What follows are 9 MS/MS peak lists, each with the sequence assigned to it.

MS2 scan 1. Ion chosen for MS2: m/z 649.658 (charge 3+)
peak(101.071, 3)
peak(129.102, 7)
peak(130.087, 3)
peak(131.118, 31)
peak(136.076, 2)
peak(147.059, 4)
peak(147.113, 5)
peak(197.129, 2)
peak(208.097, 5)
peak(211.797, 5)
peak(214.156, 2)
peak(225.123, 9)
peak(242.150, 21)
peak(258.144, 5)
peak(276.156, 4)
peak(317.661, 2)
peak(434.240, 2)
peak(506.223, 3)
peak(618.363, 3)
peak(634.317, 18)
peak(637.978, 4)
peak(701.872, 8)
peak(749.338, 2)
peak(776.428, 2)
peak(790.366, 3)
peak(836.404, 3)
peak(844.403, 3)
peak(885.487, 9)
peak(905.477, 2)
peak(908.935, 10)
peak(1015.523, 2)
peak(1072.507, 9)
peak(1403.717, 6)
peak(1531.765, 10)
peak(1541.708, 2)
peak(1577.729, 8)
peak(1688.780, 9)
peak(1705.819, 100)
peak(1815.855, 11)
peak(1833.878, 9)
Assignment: LQC[+71.0371]EGLRVEVDSRDEK
Est. probability: 0.90
Taxon: Bacillus subtilis
Neutral mass: 1945.952 Da
Explained peaks:
101.071  Imm-Q
129.102  y1-H2O
130.087  y1-NH3
147.113  y1
214.156  a2
225.123  b2-NH3
242.150  b2
258.144  y2-H2O
276.156  y2
317.661  y5++
634.317  y5
701.872  y12++
749.338  y6
836.404  b14++
844.403  y14-H2O++
908.935  y15-NH3++
1531.765  y13
1688.780  y14-NH3
1705.819  y14
1815.855  y15-H2O
1833.878  y15

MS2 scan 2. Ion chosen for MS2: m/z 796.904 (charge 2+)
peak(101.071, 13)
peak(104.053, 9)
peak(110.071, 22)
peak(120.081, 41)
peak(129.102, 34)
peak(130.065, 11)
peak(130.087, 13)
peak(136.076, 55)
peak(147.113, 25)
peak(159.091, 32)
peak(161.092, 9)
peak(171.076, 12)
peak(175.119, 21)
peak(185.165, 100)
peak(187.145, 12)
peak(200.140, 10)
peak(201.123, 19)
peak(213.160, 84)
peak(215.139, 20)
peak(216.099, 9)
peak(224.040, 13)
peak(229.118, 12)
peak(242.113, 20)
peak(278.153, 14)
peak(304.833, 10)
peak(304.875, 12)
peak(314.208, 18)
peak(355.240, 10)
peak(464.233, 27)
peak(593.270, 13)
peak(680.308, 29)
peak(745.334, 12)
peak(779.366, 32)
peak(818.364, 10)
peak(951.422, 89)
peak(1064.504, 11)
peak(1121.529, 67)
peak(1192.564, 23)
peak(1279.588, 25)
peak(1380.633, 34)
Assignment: VLTSAGLGDVSEWMK
Est. probability: 0.99
Calculated mass: 1591.7916 Da
Cleavages seen: 12 of 14
Taxon: Bacillus subtilis
Neutral mass: 1591.793 Da
Explained peaks:
104.053  Imm-M
129.102  y1-H2O
130.087  y1-NH3
147.113  y1
159.091  Imm-W
185.165  a2
187.145  internal LT-CO
213.160  b2
215.139  internal LT
216.099  internal SAG
278.153  y2
314.208  b3
464.233  y3
593.270  y4
680.308  y5
779.366  y6
951.422  y8
1064.504  y9
1121.529  y10
1192.564  y11
1279.588  y12
1380.633  y13

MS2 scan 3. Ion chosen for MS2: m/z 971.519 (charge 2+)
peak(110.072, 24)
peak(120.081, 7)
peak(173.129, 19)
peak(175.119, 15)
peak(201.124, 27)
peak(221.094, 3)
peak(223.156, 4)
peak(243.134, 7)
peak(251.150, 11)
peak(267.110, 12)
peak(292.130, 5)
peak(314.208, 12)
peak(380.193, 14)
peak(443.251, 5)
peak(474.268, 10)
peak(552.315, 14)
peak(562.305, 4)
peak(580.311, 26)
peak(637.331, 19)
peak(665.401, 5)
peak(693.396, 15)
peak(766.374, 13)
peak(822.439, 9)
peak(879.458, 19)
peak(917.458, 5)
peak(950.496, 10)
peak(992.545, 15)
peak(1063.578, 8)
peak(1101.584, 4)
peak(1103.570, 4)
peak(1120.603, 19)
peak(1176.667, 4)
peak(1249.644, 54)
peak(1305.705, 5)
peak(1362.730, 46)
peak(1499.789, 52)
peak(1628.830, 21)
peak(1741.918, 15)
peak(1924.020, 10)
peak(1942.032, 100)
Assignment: SIIEHLEQLLEYGLER
Est. probability: 0.99
Calculated mass: 1941.0207 Da
Cleavages seen: 12 of 15
Taxon: Bacillus subtilis
Neutral mass: 1941.023 Da
Explained peaks:
110.072  Imm-H
173.129  a2
175.119  y1
201.124  b2
221.094  internal YG
223.156  internal HL-CO
243.134  internal IE
251.150  internal HL
267.110  internal EH
314.208  b3
380.193  internal IEH
443.251  b4
474.268  y4
552.315  a5
562.305  b5-H2O
580.311  b5
637.331  y5
665.401  a6
693.396  b6
766.374  y6
822.439  b7
879.458  y7
950.496  b8
992.545  y8
1063.578  b9
1103.570  y9-NH3
1120.603  y9
1176.667  b10
1249.644  y10
1305.705  b11
1362.730  y11
1499.789  y12
1628.830  y13
1741.918  y14
1942.032  parent

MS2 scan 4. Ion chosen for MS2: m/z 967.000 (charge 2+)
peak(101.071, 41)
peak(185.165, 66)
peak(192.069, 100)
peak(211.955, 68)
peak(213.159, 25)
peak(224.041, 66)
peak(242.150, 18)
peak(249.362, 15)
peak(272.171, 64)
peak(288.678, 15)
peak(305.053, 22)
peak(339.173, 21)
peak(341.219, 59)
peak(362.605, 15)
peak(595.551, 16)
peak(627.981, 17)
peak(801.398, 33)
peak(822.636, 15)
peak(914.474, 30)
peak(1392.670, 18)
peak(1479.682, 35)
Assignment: VIQLSSNNYLGFTSHPR
Est. probability: 0.90
Calculated mass: 1931.9854 Da
Cleavages seen: 7 of 16
Taxon: Bacillus subtilis
Neutral mass: 1931.985 Da
Explained peaks:
101.071  Imm-Q
185.165  a2
213.159  b2
242.150  internal IQ
272.171  y2
341.219  b3
801.398  y7
914.474  y8
1392.670  y12
1479.682  y13

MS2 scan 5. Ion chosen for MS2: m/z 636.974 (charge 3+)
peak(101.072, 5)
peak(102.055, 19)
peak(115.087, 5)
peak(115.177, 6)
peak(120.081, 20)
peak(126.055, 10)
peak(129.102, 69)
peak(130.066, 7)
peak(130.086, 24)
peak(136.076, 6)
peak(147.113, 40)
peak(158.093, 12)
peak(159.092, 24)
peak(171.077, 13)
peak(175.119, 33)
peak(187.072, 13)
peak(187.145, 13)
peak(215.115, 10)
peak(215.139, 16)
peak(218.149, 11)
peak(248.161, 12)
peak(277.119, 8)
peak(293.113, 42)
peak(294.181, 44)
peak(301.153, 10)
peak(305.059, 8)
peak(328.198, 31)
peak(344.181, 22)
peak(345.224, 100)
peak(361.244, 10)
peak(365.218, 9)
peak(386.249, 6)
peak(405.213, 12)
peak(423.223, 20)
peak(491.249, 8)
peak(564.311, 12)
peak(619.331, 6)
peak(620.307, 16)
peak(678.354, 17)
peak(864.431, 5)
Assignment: ESGEKKEQEWNAQFAK
Est. probability: 0.90
Calculated mass: 1907.9014 Da
Cleavages seen: 6 of 15
Taxon: Bacillus subtilis
Neutral mass: 1907.900 Da
Explained peaks:
101.072  Imm-Q
102.055  a1
120.081  Imm-F
129.102  y1-H2O
130.086  y1-NH3
147.113  y1
159.092  Imm-W
218.149  y2
365.218  y3
564.311  y5
678.354  y6
864.431  y7

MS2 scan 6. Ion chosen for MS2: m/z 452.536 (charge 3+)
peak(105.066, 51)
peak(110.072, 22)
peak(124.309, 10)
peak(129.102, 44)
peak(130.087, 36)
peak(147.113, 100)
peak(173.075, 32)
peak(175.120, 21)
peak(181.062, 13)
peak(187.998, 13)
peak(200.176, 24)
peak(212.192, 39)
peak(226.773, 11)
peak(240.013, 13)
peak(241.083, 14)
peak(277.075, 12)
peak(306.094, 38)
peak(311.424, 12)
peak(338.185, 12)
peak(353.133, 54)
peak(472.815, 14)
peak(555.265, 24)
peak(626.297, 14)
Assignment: SQEEQQAENHR
Est. probability: 0.90
Calculated mass: 1354.5862 Da
Cleavages seen: 3 of 10
Taxon: Bacillus subtilis
Neutral mass: 1354.586 Da
Explained peaks:
110.072  Imm-H
175.120  y1
555.265  y4
626.297  y5

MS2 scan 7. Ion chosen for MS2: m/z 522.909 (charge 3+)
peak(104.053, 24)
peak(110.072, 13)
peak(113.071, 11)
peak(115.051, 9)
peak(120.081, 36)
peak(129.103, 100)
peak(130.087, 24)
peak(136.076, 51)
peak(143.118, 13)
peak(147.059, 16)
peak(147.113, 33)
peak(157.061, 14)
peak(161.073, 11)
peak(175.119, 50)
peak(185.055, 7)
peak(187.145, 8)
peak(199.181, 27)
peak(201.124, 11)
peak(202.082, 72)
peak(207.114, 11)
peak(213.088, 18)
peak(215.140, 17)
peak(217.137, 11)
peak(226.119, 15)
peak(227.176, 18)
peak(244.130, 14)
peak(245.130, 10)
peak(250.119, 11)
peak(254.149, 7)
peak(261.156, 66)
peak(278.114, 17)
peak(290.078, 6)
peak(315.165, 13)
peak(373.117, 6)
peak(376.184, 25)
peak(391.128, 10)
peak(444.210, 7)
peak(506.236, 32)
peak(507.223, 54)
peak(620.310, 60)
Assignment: SNIEC[+71.0371]DTLIMDNK
Est. probability: 0.90
Taxon: Bacillus subtilis
Neutral mass: 1565.705 Da
Explained peaks:
104.053  Imm-M
129.103  y1-H2O
130.087  y1-NH3
147.113  y1
185.055  b2-NH3
187.145  internal TL-CO
199.181  internal LI-CO
202.082  b2
215.140  internal TL
217.137  internal IM-CO
227.176  internal LI
244.130  y2-NH3
245.130  internal IM
261.156  y2
315.165  b3
373.117  internal C[+71.0371]DT-H2O
376.184  y3
391.128  internal C[+71.0371]DT
444.210  b4
507.223  y4
620.310  y5

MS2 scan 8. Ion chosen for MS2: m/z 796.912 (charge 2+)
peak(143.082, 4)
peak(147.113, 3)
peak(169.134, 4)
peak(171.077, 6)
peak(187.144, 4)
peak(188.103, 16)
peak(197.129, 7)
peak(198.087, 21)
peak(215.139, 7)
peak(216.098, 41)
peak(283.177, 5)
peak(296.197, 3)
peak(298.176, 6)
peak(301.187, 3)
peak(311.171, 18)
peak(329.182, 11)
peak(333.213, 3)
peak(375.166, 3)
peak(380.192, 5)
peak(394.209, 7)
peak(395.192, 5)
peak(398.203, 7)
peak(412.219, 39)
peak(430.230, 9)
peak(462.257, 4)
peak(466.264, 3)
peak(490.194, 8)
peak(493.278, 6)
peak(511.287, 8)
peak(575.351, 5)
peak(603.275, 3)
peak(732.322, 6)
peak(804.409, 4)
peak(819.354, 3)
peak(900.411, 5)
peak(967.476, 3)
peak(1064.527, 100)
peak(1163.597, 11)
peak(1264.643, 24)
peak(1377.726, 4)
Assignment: NTITVPYNDLESVK
Est. probability: 0.99
Calculated mass: 1591.8094 Da
Cleavages seen: 9 of 13
Taxon: Bacillus subtilis
Neutral mass: 1591.809 Da
Explained peaks:
147.113  y1
169.134  internal VP-CO
187.144  internal TI-CO
188.103  a2
197.129  internal VP
198.087  b2-H2O
215.139  internal TI
216.098  b2
298.176  internal TVP
301.187  a3
311.171  b3-H2O
329.182  b3
333.213  y3
375.166  internal PYN
412.219  b4-H2O
430.230  b4
462.257  y4
490.194  internal PYND
511.287  b5-H2O
603.275  internal PYNDL
732.322  internal PYNDLE
804.409  y7
967.476  y8
1064.527  y9
1163.597  y10
1264.643  y11
1377.726  y12

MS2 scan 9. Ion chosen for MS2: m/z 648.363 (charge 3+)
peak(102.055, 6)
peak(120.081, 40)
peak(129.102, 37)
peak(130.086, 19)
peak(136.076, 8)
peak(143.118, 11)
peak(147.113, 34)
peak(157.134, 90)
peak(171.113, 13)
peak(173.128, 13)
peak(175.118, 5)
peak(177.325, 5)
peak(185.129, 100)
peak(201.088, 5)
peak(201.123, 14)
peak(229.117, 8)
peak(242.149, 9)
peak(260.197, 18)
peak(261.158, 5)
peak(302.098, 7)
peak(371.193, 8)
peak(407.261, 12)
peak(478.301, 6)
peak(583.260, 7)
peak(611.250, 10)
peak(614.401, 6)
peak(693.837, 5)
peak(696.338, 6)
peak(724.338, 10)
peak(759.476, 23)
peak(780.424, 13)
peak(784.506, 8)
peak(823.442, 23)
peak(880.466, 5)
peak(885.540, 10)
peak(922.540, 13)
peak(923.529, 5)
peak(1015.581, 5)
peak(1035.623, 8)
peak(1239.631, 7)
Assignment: IAISGGGTGGHIYPALAFIK
Est. probability: 0.90
Calculated mass: 1942.0676 Da
Cleavages seen: 9 of 19
Taxon: Bacillus subtilis
Neutral mass: 1942.067 Da
Explained peaks:
120.081  Imm-F
129.102  y1-H2O
130.086  y1-NH3
136.076  Imm-Y
147.113  y1
157.134  a2
173.128  internal IS-CO
185.129  b2
201.123  internal IS
260.197  y2
261.158  internal FI
407.261  y3
478.301  y4
759.476  y7
823.442  y17++
922.540  y8
1035.623  y9

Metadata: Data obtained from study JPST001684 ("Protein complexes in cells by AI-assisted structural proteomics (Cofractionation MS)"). The sample analysed here came from Bacillus subtilis subsp. subtilis str. 168. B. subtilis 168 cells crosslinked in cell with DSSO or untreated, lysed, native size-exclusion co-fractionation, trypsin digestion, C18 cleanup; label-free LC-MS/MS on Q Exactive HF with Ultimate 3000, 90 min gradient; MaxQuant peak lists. Digestion of the proteins employed trypsin.